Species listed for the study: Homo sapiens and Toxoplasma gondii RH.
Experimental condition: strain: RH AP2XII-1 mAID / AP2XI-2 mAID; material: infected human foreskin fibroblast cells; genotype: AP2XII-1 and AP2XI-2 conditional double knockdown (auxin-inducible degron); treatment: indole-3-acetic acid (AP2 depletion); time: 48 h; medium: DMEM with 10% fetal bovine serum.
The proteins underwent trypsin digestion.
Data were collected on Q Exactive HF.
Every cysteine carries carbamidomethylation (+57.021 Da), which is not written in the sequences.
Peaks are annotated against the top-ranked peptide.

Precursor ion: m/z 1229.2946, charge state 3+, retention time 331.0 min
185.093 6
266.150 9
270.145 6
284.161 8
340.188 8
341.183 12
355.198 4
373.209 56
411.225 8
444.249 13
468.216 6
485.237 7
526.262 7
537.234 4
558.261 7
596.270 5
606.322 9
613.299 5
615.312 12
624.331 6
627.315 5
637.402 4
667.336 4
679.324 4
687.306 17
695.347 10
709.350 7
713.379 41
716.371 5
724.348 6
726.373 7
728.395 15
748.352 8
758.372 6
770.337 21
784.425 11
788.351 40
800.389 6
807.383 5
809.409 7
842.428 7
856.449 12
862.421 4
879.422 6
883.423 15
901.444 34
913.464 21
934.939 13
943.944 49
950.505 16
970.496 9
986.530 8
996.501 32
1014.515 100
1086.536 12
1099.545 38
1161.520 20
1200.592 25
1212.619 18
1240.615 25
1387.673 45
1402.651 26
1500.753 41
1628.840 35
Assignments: 373.21: y4 | 444.25: y5 | 713.38: y8 | 1086.54: y12 | 637.40: b6 | 784.43: b7 | 913.46: b8 | 1014.52: b9 | 1240.62: b11 | 1387.67: b12 | 1500.75: b13 | 1628.84: b14 | 355.20: y4-18 | 996.50: b9-18 | 1212.62: a11 | 185.09: internal PS | 266.15: internal PSV-18 | 270.15: internal PTA | 284.16: internal PSV | 340.19: internal PLE | 341.18: internal PTAA | 411.23: internal PLEA | 485.24: internal LQNE | 558.26: internal PLEAM[Oxidation] | 615.31: internal PEFLQ | 728.40: internal PEFLQL
Putative peptide: LLPLEAM[Oxidation]ETPEFLQLQNEISSSLSTGQPTAAPSVA
Confidence in the match: high
Mods: oxidation on M7; Chemical formula: C161H261N39O57S; Intensity explained: 54%; Protein match: Polymorphic pseudokinase ROP5 (ROP5, F2YGR7); Precursor neutral mass: 3684.862 Da